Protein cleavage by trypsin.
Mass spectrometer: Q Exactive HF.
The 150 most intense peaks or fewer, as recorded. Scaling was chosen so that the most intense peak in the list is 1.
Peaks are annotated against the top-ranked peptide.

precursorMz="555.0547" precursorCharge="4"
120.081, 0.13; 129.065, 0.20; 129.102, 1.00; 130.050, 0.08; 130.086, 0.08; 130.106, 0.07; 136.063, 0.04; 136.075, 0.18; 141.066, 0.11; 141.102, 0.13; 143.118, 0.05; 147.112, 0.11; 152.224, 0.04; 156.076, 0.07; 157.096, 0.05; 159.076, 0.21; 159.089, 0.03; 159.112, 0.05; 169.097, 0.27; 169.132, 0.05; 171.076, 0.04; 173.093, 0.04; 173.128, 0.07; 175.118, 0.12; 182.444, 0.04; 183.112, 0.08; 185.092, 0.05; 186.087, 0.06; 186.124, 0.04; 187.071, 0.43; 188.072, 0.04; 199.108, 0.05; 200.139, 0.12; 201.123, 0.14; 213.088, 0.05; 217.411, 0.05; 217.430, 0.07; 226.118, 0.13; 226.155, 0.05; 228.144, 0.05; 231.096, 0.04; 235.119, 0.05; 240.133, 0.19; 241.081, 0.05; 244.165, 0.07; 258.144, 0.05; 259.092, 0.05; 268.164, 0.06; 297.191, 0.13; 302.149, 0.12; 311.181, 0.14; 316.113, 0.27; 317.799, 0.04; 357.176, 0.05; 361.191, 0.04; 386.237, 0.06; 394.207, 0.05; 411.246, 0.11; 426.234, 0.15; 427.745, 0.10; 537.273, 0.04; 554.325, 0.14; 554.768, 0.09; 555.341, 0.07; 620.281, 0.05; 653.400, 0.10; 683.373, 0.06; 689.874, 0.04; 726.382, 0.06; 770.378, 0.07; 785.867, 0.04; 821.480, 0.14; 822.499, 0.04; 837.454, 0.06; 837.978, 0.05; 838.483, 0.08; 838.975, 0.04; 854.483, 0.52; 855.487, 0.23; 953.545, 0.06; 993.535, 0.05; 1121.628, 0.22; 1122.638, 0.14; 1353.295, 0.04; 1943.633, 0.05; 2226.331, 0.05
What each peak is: 147.112 = y1+ | 854.483 = y8+ | 427.745 = y8++ | 953.545 = y9+ | 1121.628 = y11+ | 837.978 = y16++ | 129.065 = b2+ | 186.087 = b3+ | 129.102 = y1-H2O+ | 130.086 = y1-NH3+ | 837.454 = y8-NH3+ | 130.106 = y1-H2O+ isotope | 838.483 = y16++ isotope | 855.487 = y8+ isotope | 1122.638 = y11+ isotope
Peptide call: GAGEEVPAKEKPAVPVRPNGSK (0.90)
Formula: C96H161N29O31
Precursor error: -0.7 ppm
Explained intensity: 33%
Backbone bonds with an ion: 7 of 21
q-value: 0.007
Observed mass: 2216.190 Da
Stretches of unproven order: G1-A2, E4-V6, P7-K11, P12-A13, P15-S21